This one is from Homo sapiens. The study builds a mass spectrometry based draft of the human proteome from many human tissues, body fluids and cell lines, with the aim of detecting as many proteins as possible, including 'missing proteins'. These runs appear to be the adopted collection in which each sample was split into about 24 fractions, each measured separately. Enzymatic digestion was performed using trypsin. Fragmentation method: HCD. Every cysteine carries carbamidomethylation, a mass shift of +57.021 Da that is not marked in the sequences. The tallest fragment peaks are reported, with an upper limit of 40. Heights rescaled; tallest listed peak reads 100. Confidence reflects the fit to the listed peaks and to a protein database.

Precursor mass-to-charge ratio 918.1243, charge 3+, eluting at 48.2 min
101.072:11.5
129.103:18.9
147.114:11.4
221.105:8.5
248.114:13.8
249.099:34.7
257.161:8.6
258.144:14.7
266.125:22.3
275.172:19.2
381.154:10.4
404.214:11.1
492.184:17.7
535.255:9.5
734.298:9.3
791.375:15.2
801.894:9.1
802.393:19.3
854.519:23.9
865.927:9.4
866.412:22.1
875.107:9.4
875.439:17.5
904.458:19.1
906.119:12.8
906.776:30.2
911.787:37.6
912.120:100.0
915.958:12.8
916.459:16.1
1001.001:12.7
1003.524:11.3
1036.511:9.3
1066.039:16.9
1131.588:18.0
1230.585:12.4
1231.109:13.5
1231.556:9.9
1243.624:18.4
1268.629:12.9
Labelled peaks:
  147.114 y(1)
  275.172 y(2)
  404.214 y(3)
  535.255 y(4)
  791.375 y(6)
  904.458 y(7)
  1003.524 y(8)
  1131.588 y(9)
  1268.629 y(10)
  1243.624 y(20)^2+
  875.107 y(21)^3+
  266.125 b(2)
  381.154 b(3)
  129.103 y(1)-H2O
  257.161 y(2)-H2O
  258.144 y(2)-NH3
  248.114 b(2)-H2O
  249.099 b(2)-NH3
  492.184 b(4)-NH3
  801.894 b(13)-H2O^2+
  865.927 b(14)-H2O^2+
  866.412 b(14)-NH3^2+
  1036.511 b(17)-NH3^2+
  1230.585 b(20)-NH3^2+
  101.072 a(1)
  911.787 parent-H2O^3+
  912.120 parent-NH3^3+
  802.393 b(13)-H2O^2+ isotope
  875.439 y(21)^3+ isotope
Candidates, best first:
  QHDQLEAQKLEYHQVIQQMEQK with an M+1 precursor 90%
PTMs: none
Formula: C118H187N35O39S
Matched intensity: 77%
Cleavages seen: 12 of 21
Protein match: Nucleobindin-2 (NUCB2, P80303)
Neutral mass: 2751.351 Da (M+1 peak)